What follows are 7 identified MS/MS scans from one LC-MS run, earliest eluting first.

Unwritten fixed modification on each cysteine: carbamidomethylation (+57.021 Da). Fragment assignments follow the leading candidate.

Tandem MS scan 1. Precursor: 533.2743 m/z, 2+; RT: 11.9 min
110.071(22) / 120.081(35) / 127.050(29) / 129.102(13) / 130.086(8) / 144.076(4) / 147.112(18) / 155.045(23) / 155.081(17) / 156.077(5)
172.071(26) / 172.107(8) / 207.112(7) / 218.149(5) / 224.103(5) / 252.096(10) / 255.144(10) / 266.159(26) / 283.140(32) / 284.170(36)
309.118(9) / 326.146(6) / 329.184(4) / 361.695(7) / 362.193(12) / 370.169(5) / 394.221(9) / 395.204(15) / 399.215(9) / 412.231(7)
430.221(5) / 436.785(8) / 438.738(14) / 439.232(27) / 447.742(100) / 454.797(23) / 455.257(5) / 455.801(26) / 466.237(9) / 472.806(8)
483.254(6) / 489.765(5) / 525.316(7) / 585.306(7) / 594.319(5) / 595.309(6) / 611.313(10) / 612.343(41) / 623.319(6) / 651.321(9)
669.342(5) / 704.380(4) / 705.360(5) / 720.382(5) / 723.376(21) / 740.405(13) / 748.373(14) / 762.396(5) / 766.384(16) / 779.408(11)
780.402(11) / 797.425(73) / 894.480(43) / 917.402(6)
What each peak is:
147.112: y1
284.170: y2
412.231: y3
525.316: y4
612.343: y5
740.405: y6
797.425: y7
399.215: y7²⁺
894.480: y8
447.742: y8²⁺
172.071: b2
326.146: b4
129.102: y1-H2O
130.086: y1-NH3
266.159: y2-H2O
394.221: y3-H2O
395.204: y3-NH3
723.376: y6-NH3
361.695: y6-H2O²⁺
362.193: y6-NH3²⁺
779.408: y7-H2O
780.402: y7-NH3
438.738: y8-H2O²⁺
439.232: y8-NH3²⁺
155.045: b2-NH3
252.096: b3-NH3
309.118: b4-NH3
144.076: a2
155.081: int(PG)
283.140: int(PGQ)
329.184: int(QSL)
370.169: int(PGQS)
466.237: int(SLQH)
483.254: int(PGQSL)
611.313: int(PGQSLQ)
110.071: imm. H
Candidate sequences:
#1 GNPGQSLQHK (0.99)

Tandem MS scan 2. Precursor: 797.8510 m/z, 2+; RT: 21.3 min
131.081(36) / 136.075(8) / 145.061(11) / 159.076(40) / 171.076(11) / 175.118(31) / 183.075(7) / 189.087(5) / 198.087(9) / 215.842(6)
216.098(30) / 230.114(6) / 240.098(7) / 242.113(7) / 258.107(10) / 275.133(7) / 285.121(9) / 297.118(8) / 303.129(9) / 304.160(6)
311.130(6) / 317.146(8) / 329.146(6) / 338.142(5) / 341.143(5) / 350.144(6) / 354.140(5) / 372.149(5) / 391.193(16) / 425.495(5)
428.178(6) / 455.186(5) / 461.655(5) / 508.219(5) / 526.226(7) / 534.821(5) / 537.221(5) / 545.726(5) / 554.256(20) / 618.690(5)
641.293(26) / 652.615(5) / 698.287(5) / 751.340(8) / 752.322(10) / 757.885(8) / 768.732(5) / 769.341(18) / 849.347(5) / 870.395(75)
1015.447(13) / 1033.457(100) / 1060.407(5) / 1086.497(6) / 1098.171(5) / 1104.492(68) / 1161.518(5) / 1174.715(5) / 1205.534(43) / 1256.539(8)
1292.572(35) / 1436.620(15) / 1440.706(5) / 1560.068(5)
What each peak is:
175.118: y1
304.160: y2
391.193: y3
554.256: y4
641.293: y5
769.341: y6
870.395: y7
1033.457: y8
1104.492: y9
1205.534: y10
1292.572: y11
1436.620: y13
159.076: b2
216.098: b3
303.129: b4
537.221: y4-NH3
751.340: y6-H2O
752.322: y6-NH3
1015.447: y8-H2O
198.087: b3-H2O
285.121: b4-H2O
372.149: b5-H2O
131.081: a2
275.133: a4
145.061: int(GS)
171.076: int(ST-H2O)
189.087: int(ST)
230.114: int(TQ)
317.146: int(TQS)
136.075: imm. Y
Candidate sequences:
#1 SAGSSTAYTQSYSER (0.99)

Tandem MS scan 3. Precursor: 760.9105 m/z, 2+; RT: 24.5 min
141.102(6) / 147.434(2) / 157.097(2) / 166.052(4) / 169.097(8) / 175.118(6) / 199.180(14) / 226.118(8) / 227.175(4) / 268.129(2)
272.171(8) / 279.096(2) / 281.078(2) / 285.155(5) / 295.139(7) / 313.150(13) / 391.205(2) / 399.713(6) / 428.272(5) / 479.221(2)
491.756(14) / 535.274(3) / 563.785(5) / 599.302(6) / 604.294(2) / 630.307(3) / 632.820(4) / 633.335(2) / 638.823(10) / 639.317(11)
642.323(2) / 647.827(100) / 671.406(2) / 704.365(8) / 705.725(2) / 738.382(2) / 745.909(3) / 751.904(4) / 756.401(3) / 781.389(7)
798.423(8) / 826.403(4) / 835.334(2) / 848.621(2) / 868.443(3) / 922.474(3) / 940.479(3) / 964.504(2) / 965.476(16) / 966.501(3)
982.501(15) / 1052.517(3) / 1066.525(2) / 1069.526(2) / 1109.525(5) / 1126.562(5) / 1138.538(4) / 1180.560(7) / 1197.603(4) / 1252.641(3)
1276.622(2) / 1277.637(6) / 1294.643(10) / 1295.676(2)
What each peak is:
175.118: y1
272.171: y2
428.272: y3
798.423: y7
399.713: y7²⁺
982.501: y9
491.756: y9²⁺
1069.526: y10
535.274: y10²⁺
1126.562: y11
563.785: y11²⁺
1197.603: y12
599.302: y12²⁺
1294.643: y13
647.827: y13²⁺
704.365: y14²⁺
227.175: b2
964.504: b11
781.389: y7-NH3
391.205: y7-NH3²⁺
868.443: y8-NH3
965.476: y9-NH3
1052.517: y10-NH3
1109.525: y11-NH3
1180.560: y12-NH3
1276.622: y13-H2O
1277.637: y13-NH3
638.823: y13-H2O²⁺
639.317: y13-NH3²⁺
199.180: a2
751.904: p-H2O²⁺
141.102: int(PA-CO)
169.097: int(PA)
226.118: int(PAG)
313.150: int(PAGS)
Candidate sequences:
#1 LLPAGSPSPGSERPR (0.99)

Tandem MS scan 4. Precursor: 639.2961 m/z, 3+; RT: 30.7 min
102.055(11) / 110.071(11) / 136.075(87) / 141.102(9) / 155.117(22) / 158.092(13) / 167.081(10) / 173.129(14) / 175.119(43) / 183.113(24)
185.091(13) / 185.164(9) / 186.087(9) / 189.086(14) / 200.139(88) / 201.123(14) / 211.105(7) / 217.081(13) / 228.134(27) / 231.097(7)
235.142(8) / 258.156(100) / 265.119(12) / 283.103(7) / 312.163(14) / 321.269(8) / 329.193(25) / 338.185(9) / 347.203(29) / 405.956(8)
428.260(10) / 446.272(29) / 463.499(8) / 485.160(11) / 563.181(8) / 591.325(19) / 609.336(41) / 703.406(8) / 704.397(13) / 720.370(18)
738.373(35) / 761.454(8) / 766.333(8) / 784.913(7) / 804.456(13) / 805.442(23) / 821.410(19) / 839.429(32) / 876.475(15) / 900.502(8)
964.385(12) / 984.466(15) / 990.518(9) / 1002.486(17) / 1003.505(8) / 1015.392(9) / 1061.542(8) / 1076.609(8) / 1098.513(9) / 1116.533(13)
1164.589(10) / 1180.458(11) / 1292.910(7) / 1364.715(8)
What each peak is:
175.119: y1
347.203: y3
446.272: y4
609.336: y5
738.373: y6
839.429: y7
1002.486: y8
1116.533: y9
228.134: b2
158.092: y1-NH3
258.156: y2-H2O
329.193: y3-H2O
428.260: y4-H2O
591.325: y5-H2O
720.370: y6-H2O
821.410: y7-H2O
984.466: y8-H2O
1098.513: y9-H2O
211.105: b2-NH3
200.139: a2
173.129: int(LS-CO)
183.113: int(LS-H2O)
186.087: int(NA)
189.086: int(SE-CO)
201.123: int(LS)
217.081: int(SE)
231.097: int(TE)
265.119: int(YT)
102.055: imm. E
136.075: imm. Y
Candidate sequences:
#1 NLSEGNNANYTEYVATR (0.99)

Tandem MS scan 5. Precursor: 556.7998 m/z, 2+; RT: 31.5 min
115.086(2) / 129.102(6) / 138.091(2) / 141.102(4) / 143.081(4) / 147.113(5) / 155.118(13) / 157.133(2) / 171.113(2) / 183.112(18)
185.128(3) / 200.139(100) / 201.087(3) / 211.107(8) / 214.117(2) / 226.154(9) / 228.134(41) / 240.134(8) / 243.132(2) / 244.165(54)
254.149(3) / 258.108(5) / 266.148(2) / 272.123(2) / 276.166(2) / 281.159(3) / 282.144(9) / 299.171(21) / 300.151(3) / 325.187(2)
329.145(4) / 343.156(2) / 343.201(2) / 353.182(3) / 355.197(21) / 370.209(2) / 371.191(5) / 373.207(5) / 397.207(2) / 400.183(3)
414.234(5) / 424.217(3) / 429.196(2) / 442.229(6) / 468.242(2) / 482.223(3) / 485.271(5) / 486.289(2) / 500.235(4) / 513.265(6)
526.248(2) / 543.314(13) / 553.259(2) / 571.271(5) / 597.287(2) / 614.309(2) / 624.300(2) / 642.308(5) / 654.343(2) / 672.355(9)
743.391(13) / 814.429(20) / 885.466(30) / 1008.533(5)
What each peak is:
147.113: y1
244.165: y2
373.207: y3
486.289: y4
543.314: y5
672.355: y6
743.391: y7
814.429: y8
885.466: y9
228.134: b2
299.171: b3
370.209: b4
129.102: y1-H2O
226.154: y2-H2O
355.197: y3-H2O
654.343: y6-H2O
211.107: b2-NH3
281.159: b3-H2O
282.144: b3-NH3
353.182: b4-NH3
424.217: b5-NH3
553.259: b6-NH3
200.139: a2
115.086: int(AA-CO)
143.081: int(AA)
157.133: int(LA-CO)
171.113: int(GL)
185.128: int(LA)
201.087: int(AE)
214.117: int(AAA)
243.132: int(LE)
258.108: int(AEG)
272.123: int(AAE)
329.145: int(AAEG)
371.191: int(AEGL)
397.207: int(GLEP)
429.196: int(EGLE)
Candidate sequences:
#1 NLAAAEGLEPK (0.99)

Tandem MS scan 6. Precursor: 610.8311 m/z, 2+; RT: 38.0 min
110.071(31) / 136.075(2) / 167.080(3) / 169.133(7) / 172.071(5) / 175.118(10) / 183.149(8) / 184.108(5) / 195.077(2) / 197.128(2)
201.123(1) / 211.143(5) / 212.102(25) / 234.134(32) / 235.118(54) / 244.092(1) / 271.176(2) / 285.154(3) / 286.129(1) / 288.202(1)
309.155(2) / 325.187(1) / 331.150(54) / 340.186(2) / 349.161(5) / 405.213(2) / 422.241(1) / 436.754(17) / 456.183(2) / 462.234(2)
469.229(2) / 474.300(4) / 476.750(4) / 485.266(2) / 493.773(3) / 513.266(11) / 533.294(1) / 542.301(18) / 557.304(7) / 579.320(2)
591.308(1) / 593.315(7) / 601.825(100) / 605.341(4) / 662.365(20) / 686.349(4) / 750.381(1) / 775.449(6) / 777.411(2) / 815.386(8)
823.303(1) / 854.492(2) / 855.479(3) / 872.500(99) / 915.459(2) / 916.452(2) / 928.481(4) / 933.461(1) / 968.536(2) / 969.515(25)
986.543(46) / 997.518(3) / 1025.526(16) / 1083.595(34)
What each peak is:
175.118: y1
288.202: y2
474.300: y4
605.341: y5
662.365: y6
775.449: y7
872.500: y8
436.754: y8²⁺
986.543: y9
493.773: y9²⁺
1083.595: y10
542.301: y10²⁺
235.118: b2
349.161: b3
933.461: b9
271.176: y2-NH3
854.492: y8-H2O
855.479: y8-NH3
968.536: y9-H2O
969.515: y9-NH3
485.266: y9-NH3²⁺
533.294: y10-H2O²⁺
331.150: b3-H2O
601.825: p-H2O²⁺
183.149: int(PL-CO)
184.108: int(PN-CO)
211.143: int(PL)
212.102: int(PN)
309.155: int(PNP)
325.187: int(NPL)
422.241: int(PNPL)
110.071: imm. H
Candidate sequences:
#1 HPNPLGMSVLR (0.99)

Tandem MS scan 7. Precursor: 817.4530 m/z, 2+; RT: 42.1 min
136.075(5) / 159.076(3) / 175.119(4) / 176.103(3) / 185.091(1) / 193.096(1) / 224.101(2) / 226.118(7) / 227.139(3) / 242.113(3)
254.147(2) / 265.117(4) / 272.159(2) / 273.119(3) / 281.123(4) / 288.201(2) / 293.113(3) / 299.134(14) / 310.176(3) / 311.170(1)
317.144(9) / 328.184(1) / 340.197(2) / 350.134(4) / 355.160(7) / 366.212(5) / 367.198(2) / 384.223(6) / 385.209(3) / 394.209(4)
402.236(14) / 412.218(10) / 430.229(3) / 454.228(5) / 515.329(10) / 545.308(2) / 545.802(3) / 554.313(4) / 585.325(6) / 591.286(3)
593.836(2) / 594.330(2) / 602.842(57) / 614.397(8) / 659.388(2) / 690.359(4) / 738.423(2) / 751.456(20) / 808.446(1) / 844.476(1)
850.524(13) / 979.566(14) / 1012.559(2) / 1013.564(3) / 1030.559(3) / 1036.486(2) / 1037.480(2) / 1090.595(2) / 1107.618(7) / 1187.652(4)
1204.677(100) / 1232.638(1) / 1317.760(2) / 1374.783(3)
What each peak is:
175.119: y1
288.201: y2
515.329: y4
614.397: y5
751.456: y6
850.524: y7
979.566: y8
1107.618: y9
554.313: y9²⁺
1204.677: y10
602.842: y10²⁺
1317.760: y11
659.388: y11²⁺
1374.783: y12
738.423: y13²⁺
159.076: b2
317.144: b4
430.229: b5
1090.595: y9-NH3
545.308: y9-H2O²⁺
545.802: y9-NH3²⁺
1187.652: y10-NH3
593.836: y10-H2O²⁺
594.330: y10-NH3²⁺
242.113: b3-H2O
299.134: b4-H2O
412.218: b5-H2O
402.236: a5
808.446: p-H2O²⁺
226.118: int(PQ)
254.147: int(TGL-H2O)
272.159: int(TGL)
355.160: int(PQE)
454.228: int(PQEV)
591.286: int(PQEVH)
690.359: int(PQEVHV)
Candidate sequences:
#1 GTTGLPQEVHVLNLR (0.99)

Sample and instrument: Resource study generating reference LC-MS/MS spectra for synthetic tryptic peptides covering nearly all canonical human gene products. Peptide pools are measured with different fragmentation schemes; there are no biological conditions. Recorded for this sample: run type: standard. Acquired with HCD fragmentation. Material: synthetic peptides.